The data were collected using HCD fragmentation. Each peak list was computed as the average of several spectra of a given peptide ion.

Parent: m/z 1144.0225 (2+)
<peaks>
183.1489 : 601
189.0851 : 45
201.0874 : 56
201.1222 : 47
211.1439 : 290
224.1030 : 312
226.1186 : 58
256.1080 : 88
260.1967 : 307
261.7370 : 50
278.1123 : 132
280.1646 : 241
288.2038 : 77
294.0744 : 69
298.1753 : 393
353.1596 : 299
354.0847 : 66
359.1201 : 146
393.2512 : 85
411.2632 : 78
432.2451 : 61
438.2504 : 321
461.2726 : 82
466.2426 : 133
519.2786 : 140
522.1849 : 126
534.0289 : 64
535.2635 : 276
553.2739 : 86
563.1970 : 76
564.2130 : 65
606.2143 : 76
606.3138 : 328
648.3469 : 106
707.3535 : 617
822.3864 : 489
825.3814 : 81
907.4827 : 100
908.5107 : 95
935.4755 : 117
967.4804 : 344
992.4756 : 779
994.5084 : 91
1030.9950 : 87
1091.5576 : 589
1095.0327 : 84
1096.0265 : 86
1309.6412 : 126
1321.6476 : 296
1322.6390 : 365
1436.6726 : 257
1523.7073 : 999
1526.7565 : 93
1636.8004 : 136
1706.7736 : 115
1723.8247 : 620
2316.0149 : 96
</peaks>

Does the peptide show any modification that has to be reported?
Yes. The peptide carries the following: phosphorylation on S1.

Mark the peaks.
| m/z | ion |
|---|---|
| 183.15 | internal-PI-CO |
| 189.09 | internal-TS |
| 201.12 | internal-IS |
| 211.14 | internal-PI |
| 256.11 | b2-H3PO4 |
| 260.20 | y2 |
| 280.16 | internal-PIS-H2O |
| 298.18 | internal-PIS |
| 353.16 | b3-H3PO4 |
| 354.08 | b2 |
| 411.26 | internal-PISI |
| 432.25 | y4 |
| 466.24 | b4-H3PO4 |
| 519.28 | y5 |
| 553.27 | b5-H3PO4 |
| 564.21 | b4 |
| 606.31 | y6 |
| 707.35 | y7 |
| 822.39 | y8 |
| 935.48 | y9 |
| 967.48 | y19++ |
| 992.48 | y10 |
| 1091.56 | y11 |
| 1095.03 | precursor-H3PO4++ |
| 1321.65 | y13 |
| 1322.64 | y13 isotope |
| 1436.67 | y14 |
| 1523.71 | y15 |
| 1636.80 | y16 |
| 1706.77 | y17-NH3 |
| 1723.82 | y17 |

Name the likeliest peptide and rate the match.
S(ph)WPISISDTEVGLDTSSGDLK
Estimated confidence: 99%
Runners-up: nothing close

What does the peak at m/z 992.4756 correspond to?
Identity of m/z 992.4756: y10 - the last 10 residues (GLDTSSGDLK), charge 1+.

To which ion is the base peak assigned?
m/z: 1523.7073 | Ion: y15 | Description: the last 15 residues (SDTEVGLDTSSGDLK), charge 1+

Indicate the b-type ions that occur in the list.
b2 and b4.

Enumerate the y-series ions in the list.
y2, y4, y5, y6, y7, y8, y9, y10, y11, y13, y14, y15, y16, y17 and y19.